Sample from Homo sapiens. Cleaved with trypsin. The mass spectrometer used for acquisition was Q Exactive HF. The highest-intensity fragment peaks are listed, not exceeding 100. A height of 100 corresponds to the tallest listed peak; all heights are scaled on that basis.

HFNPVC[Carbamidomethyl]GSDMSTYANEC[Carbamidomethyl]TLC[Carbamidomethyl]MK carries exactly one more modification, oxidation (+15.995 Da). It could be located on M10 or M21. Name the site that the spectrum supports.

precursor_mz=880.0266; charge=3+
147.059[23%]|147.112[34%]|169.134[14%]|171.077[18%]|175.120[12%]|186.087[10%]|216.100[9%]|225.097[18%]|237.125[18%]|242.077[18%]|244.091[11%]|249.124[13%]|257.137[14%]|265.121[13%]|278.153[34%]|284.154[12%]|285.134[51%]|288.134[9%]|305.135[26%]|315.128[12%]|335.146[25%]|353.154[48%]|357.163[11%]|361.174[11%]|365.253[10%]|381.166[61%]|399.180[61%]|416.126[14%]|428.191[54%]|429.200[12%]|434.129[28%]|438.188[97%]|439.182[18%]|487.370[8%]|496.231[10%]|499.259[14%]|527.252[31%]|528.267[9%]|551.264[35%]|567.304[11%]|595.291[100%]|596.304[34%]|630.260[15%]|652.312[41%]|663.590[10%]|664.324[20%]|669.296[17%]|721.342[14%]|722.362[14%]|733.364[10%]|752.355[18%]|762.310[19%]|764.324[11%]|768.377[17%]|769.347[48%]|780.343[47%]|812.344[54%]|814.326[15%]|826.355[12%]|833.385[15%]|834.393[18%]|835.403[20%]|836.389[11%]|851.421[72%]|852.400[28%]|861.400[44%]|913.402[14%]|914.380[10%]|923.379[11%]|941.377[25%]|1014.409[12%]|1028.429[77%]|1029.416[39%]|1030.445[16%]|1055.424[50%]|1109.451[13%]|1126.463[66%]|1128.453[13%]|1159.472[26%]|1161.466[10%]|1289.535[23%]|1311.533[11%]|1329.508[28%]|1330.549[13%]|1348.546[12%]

ion(s): y3 at 438.188, y8 at 1055.424 and y9 at 1126.463 | fits: M10 | does not fit: M21. Answer: M10 (HFNPVC[Carbamidomethyl]GSDM[Oxidation]STYANEC[Carbamidomethyl]TLC[Carbamidomethyl]MK).

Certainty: 0.90
What each peak is: 147.112 y1, 278.153 y2, 438.188 y3, 551.264 y4, 652.312 y5, 941.377 y7, 1055.424 y8, 1126.463 y9, 1289.535 y10, 285.134 b2, 399.180 b3, 496.231 b4, 595.291 b5, 812.344 b7, 1014.409 b9, 1161.466 b10, 923.379 y7-H2O, 1109.451 y9-NH3, 381.166 b3-H2O, 257.137 a2, 567.304 a5, 315.128 internal ANE